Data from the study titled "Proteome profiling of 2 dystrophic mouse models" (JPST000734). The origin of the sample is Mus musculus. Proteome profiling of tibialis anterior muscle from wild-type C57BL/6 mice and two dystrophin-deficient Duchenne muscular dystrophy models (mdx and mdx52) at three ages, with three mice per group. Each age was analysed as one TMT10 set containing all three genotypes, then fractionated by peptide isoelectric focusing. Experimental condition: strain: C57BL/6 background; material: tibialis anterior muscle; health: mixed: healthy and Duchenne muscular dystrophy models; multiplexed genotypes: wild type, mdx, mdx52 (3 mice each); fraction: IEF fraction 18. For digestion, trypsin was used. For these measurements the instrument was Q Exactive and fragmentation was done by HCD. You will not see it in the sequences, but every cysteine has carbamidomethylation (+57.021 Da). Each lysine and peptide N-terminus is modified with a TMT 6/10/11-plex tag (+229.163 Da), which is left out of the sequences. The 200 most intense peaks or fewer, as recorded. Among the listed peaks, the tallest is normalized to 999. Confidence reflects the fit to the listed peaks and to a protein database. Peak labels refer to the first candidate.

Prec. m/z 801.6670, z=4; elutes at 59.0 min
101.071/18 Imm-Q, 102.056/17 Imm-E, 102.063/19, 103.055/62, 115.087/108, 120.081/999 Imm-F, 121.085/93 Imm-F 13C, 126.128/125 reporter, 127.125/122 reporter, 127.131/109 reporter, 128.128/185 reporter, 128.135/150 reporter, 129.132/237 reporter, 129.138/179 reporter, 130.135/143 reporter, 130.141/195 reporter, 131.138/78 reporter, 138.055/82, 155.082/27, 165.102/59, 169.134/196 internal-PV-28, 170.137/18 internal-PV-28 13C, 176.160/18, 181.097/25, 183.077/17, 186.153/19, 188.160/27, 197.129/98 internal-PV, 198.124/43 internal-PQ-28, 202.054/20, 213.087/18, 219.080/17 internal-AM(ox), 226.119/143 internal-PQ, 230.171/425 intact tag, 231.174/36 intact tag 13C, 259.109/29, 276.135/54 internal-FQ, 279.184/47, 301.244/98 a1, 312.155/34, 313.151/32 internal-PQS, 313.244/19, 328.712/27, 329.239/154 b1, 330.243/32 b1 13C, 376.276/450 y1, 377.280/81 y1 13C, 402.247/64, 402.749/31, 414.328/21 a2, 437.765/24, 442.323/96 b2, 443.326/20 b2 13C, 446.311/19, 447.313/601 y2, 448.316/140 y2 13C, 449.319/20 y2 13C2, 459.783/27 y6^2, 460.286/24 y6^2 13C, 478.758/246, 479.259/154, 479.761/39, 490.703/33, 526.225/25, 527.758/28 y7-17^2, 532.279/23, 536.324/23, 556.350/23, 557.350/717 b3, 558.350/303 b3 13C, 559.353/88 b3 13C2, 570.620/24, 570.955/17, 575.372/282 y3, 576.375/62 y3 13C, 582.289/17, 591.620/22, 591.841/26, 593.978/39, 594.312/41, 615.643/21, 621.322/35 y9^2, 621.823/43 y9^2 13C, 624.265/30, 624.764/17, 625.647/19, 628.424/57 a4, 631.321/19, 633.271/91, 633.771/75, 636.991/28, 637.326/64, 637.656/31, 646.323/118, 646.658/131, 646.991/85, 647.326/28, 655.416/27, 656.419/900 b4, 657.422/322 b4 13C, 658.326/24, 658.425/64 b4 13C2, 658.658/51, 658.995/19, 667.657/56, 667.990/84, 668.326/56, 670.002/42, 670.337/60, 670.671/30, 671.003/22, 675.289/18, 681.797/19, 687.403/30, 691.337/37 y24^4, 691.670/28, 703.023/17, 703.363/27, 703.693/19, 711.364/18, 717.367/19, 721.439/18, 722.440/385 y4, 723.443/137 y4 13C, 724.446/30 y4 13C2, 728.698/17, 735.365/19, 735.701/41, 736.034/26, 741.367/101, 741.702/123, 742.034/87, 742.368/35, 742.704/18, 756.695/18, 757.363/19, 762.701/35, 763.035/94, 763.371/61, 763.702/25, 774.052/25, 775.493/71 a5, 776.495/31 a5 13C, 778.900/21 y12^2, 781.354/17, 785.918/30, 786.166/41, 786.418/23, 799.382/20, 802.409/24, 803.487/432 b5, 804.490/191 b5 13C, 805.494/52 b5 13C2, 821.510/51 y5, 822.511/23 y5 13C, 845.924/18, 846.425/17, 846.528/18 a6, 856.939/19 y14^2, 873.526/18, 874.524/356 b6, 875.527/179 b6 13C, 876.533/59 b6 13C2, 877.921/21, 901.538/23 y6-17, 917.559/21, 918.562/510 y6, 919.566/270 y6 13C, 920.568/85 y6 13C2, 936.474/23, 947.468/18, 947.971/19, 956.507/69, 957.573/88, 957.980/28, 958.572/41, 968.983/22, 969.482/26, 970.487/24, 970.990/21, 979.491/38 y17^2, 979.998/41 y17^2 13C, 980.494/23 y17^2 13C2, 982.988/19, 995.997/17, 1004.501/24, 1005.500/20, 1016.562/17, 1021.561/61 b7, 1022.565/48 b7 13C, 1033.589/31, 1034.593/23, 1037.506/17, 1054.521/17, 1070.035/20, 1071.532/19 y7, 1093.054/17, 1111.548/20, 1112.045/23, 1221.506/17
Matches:
1) VIDVFAM(ox)PQSGTGVSVEAVDPVFQAK, carrying a calcium ion in place of two protons (+37.947 Da) at an undetermined site (90%)
Taxon: Mus musculus